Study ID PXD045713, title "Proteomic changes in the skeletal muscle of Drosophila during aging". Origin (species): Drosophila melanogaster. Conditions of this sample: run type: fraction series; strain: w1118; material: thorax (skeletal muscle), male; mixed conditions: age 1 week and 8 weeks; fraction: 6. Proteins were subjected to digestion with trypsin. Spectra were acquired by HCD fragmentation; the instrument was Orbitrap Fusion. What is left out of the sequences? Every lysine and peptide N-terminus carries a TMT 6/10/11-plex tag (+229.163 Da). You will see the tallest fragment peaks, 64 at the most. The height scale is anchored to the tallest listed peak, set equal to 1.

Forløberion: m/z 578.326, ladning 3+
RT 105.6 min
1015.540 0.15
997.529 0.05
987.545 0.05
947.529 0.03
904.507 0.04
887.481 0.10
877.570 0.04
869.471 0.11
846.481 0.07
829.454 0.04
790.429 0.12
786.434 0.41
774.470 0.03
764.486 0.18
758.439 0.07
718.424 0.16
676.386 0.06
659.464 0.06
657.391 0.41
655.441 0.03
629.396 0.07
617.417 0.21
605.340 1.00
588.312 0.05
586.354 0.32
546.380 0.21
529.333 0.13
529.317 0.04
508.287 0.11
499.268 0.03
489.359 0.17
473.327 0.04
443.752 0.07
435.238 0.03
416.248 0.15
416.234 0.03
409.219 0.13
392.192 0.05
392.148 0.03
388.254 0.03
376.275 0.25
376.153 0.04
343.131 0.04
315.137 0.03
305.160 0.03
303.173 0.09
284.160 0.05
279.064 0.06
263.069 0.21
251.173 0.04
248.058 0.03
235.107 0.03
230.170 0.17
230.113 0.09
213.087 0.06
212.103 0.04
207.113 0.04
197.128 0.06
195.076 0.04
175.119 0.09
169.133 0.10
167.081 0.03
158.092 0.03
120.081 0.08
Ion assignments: 175.119: y1 +R, 409.219: y3 +SF, 508.287: y4 +V, 605.340: y5 +P, 303.173: y5^2, 718.424: y6 +L, 846.481: y7 +Q, 947.529: y8 +T, 416.248: b1 +W, 529.333: b2 +I, 586.354: b3 +G, 657.391: b4 +A, 786.434: b5 +E, 887.481: b6 +T, 1015.540: b7 +Q, 158.092: y1-NH3, 305.160: y2-NH3, 392.192: y3-NH3, 588.312: y5-NH3, 829.454: y7-NH3, 869.471: b6-H2O, 997.529: b7-H2O, 388.254: a1, 629.396: a4, 758.439: a5, 987.545: a7, 169.133: int PV-CO, 197.128: int PV, 207.113: int SF-CO, 212.103: int TQ-H2O, 230.113: int TQ, 235.107: int SF, 284.160: int PVS, 120.081: imm. F, 230.170: cleaved tag
ID: WIGAETQLPVSFR
Assignment confidence: 99%
PTMs: only the fixed ones
Theoretical neutral mass: 1731.9511 Da
Intensity explained: 67%
Cleavages seen: 11 of 12
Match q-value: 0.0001
Organism: Drosophila melanogaster